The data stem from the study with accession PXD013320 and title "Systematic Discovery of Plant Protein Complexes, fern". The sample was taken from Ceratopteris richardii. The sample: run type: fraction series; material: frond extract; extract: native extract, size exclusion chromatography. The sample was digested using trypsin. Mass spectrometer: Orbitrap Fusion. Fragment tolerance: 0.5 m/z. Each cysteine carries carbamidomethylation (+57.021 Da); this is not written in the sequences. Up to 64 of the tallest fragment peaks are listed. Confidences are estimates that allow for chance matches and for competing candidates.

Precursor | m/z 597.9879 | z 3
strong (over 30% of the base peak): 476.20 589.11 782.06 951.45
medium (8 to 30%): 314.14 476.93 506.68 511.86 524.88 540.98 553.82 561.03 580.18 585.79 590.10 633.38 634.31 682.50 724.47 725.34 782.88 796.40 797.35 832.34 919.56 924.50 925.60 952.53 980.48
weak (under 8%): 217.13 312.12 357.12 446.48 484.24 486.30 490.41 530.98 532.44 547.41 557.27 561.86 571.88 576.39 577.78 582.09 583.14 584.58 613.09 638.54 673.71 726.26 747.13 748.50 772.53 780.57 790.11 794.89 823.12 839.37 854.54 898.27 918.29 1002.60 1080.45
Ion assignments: 782.06 y14++; 725.34 y6+; 540.98 y9++; 576.39 y10++; 726.26 y6+ M+1; 1080.45 y9+; 577.78 b11++; 484.24 y8++; 638.54 y5+
Candidate: TKAENPAIELSSEFKK, probability 0.90
Chemical formula: C79H130N20O27
Theoretical neutral mass: 1790.9414 Da
Precursor mass error: +0.2 ppm
Explained intensity: 20%
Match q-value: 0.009